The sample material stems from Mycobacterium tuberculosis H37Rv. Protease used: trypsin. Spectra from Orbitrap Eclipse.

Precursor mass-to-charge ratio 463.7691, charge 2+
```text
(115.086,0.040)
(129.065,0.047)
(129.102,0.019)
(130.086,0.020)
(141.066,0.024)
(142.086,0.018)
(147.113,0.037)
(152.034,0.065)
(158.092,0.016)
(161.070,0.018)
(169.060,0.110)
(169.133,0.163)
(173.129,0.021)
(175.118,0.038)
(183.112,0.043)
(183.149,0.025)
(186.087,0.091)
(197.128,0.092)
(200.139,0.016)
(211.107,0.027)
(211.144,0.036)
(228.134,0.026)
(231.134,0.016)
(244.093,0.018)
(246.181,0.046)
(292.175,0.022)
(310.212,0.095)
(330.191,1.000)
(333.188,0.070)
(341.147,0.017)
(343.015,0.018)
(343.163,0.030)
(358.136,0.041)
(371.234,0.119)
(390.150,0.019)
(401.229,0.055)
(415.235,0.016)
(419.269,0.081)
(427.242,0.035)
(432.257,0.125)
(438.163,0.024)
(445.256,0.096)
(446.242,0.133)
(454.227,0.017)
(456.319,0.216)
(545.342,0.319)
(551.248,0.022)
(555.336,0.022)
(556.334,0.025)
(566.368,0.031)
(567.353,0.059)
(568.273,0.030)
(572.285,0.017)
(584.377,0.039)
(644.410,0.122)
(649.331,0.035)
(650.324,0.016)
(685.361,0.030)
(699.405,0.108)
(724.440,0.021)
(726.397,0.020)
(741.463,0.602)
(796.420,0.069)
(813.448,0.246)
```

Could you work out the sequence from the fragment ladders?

The neutral mass of the precursor (m/z 463.7691, 2+) is 925.524 Da.

y series, read from the C-terminus, beginning at water plus a proton (19.018):
y1 147.113: +128.095 = K
y2 246.181: +99.068 = V
y4 456.319: +210.138 = a gap that fits L/I + P (order open)
y5 584.377: +128.058 = Q
y6 699.405: +115.028 = D
y7 813.448: +114.043 = N
Interval from the last y ion to the full peptide (MH+): 113.08 = L/I

From a start of one proton (1.007), the b ions read from the N-terminal end:
b2 228.134: +227.127 = a gap that fits A + R, or L/I + N, or Q + V (order open)
b3 343.163: +115.029 = D
b5 568.273: +225.110 = a gap that fits P + Q (order open)
From the last b ion to the whole peptide (MH+, less water): 340.25 = a gap (residues unknown)

The complement of y 456.319 lies 97.05 from b 568.273: P
The complement of y 246.181 lies 113.08 from b 568.273: L/I

Match = INDQPLVK, mass (calc.) = 925.523 Da. Note that the steps do not separate L from I.

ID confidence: 0.99
Peak identities: 813.448 is y7, 456.319 is y4, 699.405 is y6, 796.420 is y7-NH3, 567.353 is y5-NH3, 246.181 is y2, 584.377 is y5, 147.113 is y1, 343.163 is b3, 568.273 is b5, 211.107 is b2-NH3, 228.134 is b2, 551.248 is b5-NH3, 130.086 is y1-NH3, 129.102 is y1-H2O, 200.139 is a2
Probable second peptide in the scan: GQPVLVGTR, 2+, precursor 463.78. Ions: 175.118 is y1, 186.087 is b2, 333.188 is y3, 432.257 is y4, 545.342 is y5, 644.410 is y6, 741.463 is y7